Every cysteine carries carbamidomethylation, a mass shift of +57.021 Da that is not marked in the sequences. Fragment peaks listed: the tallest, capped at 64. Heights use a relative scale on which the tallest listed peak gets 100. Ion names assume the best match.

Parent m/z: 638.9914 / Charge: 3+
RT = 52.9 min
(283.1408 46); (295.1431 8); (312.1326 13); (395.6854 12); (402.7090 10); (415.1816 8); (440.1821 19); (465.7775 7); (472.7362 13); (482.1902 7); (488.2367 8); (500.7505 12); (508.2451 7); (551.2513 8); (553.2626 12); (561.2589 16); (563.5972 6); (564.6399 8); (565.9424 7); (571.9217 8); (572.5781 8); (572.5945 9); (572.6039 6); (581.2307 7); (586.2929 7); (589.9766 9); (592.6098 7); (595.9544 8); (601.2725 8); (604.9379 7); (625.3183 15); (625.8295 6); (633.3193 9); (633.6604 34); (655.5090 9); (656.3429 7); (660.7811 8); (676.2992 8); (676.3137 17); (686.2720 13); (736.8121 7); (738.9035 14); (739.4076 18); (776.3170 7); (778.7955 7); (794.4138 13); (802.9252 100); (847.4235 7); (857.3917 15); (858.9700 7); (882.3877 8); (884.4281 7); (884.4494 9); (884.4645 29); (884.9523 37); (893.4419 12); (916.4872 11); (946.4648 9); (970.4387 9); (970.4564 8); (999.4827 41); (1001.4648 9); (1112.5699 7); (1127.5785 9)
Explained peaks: y4 = 561.2589, y8 = 999.4827, y9 = 1112.5699, y10^2 = 625.3183, y13^2 = 802.9252, y14^2 = 884.4494, b3 = 440.1821, b4 = 553.2626, b7 = 916.4872, b9 = 1127.5785, y7-18 = 884.4281, y13-17^2 = 794.4138, a2 = 283.1408, parent-17^3 = 633.3193
Likeliest peptide: FYEILHLPNLNEEQR (99%)
Modified residues: none
Calculated mass: 1913.9636 Da
Precursor error: -5.8 ppm
Backbone bonds with an ion: 9 of 14
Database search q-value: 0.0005
Protein's organism: Staphylococcus aureus
Cleavage: one end was not made by the enzyme

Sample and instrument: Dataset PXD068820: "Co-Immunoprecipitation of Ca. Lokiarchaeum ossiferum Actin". organism=Candidatus Lokiarchaeum ossiferum. Experimental condition: material: formaldehyde-crosslinked cell lysate; treatment: anti-Lokiactin antibody pull-down; extract: immunoprecipitation, on-bead digest. Protease for the digest: trypsin. Spectra from timsTOF HT.